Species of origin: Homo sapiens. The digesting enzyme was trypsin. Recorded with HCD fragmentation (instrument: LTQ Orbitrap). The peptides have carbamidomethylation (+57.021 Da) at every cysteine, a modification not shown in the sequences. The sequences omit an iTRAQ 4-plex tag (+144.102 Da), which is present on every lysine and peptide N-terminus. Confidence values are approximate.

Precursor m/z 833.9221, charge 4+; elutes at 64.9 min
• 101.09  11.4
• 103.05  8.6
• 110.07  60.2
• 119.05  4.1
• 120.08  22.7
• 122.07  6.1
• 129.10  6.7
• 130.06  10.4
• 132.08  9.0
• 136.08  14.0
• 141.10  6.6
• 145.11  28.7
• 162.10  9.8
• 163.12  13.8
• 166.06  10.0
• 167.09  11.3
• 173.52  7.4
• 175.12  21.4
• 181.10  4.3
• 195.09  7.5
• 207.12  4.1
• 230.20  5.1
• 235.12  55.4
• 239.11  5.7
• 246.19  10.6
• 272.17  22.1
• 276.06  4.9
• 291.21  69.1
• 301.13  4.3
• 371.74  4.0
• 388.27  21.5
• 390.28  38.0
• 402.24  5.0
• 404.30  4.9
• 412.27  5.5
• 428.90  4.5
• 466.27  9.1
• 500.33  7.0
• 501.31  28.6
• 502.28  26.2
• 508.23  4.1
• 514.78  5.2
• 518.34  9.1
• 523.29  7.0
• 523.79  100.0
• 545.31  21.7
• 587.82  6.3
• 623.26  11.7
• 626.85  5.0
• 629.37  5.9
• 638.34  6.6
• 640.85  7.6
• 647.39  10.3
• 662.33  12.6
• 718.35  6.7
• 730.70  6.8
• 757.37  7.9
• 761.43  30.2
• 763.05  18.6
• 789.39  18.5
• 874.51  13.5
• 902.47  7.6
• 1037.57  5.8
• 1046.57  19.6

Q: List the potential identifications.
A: LATDKNDPHLCDFIETHYLNEQVK (confidence 0.99)

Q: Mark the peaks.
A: 291.21: y1, 390.28: y2, 518.34: y3, 647.39: y4, 761.43: y5, 874.51: y6, 1037.57: y7, 587.82: y8++, 638.34: y9++, 730.70: y16+++, 763.05: y17+++, 545.31: b4, 466.27: b6++, 1046.57: b7, 523.79: b7++, 640.85: b9++, 500.33: y3-H2O, 501.31: y3-NH3, 629.37: y4-H2O, 412.27: b3-H2O, 514.78: b7-H2O++, 230.20: a1, 207.12: int(PH-CO), 235.12: int(PH), 239.11: int(TH), 276.06: int(CD), 301.13: int(HY), 502.28: int(DKN), 623.26: int(PHLCD), 110.07: immonium H, 120.08: immonium F, 136.08: immonium Y, 145.11: cleaved tag

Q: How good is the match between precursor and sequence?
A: Expected m/z 833.9291; deviation -8.4 ppm.

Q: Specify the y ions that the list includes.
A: y1, y2, y3, y4, y5, y6, y7, y8, y9, y16 and y17.

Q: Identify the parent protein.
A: Ferritin heavy chain (FTH1, P02794), residues 121 to 144.

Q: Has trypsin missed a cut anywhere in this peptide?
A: Total missed: 1 (after K5).